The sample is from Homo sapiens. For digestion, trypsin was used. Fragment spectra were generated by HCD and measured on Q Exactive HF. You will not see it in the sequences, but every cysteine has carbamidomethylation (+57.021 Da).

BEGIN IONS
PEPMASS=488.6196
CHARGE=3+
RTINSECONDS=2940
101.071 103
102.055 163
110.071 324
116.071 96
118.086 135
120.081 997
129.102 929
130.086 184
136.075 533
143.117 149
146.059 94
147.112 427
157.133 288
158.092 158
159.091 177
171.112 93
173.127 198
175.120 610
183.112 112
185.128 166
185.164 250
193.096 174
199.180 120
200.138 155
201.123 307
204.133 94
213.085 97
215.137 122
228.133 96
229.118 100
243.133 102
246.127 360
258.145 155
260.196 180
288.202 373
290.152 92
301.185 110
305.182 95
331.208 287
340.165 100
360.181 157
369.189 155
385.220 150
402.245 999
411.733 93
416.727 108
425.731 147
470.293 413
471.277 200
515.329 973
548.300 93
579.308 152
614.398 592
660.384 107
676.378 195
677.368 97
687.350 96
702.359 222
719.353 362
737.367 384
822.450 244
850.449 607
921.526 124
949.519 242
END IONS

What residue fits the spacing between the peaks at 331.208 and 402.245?
The gap comes to 71.037. The residue that fits is alanine (A), residue mass 71.037.

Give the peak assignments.
y1 +R 175.120, y3 +GV 331.208, y4 +A 402.245, y5 +I 515.329, y6 +V 614.398, b5^2 290.152, b7 +AS 737.367, b7^2 369.189, b8 +L 850.449, b8^2 425.731, b9 +V 949.519, y1-NH3 158.092, y4-NH3 385.220, b7-H2O 719.353, b7-H2O^2 360.181, b8-H2O^2 416.727, a9 921.526, internal-IA-CO 157.133, internal-SL-CO 173.127, internal-SL-H2O 183.112, internal-IA 185.128, internal-SL 201.123, internal-AGV 228.133, internal-LD 229.118, imm. H 110.071

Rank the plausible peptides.
GHRLDASLVIAGVR
How sure: confident, 99%

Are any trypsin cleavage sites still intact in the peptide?
Number missed: 1, directly after R3.